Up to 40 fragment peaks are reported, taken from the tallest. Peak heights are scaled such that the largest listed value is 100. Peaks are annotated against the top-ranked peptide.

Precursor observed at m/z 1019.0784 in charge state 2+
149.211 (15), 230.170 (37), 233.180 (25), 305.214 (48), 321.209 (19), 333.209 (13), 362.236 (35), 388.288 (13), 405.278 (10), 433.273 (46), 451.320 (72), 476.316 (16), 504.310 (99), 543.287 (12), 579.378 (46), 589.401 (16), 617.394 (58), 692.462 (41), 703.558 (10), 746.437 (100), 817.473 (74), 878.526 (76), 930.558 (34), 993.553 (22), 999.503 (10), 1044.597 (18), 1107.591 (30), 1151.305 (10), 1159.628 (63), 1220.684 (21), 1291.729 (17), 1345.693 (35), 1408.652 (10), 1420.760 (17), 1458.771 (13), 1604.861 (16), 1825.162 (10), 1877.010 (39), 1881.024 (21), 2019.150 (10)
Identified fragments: y1 at 451.320; y2 at 579.378; y3 at 692.462; y5 at 878.526; y6 at 993.553; y7 at 1107.591; y8 at 1220.684; y9 at 1291.729; y10 at 1420.760; b1 at 362.236; b2 at 433.273; b3 at 504.310; b4 at 617.394; b5 at 746.437; b6 at 817.473; b7 at 930.558; b8 at 1044.597; b9 at 1159.628; b11 at 1345.693; b12 at 1458.771; a2 at 405.278; a3 at 476.316; a4 at 589.401; whole tag at 305.214
Best hit: (tmtpro)-GAAIEALNDGELQK(tmtpro) (0.99)
Mods: a TMTpro tag on the N-terminus and a TMTpro tag on K14; Calculated mass: 2036.1399 Da; Precursor mass error: +1.1 ppm; Matched intensity: 79%; Bond coverage: 12 of 13; Source protein: Hsc70-interacting protein (St13, Q99L47); Residues: 118-131; Precursor neutral mass: 2036.142 Da; Stretches of unproven order: G10-E11

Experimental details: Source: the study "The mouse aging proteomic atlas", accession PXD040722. The sample originates from Mus musculus. Conditions of this sample: strain: C57BL/6J; genotype: wild type; mixed in run: ages 6, 15, 24 and 30 months. Digest: trypsin. Analysis was carried out on Orbitrap Fusion Lumos.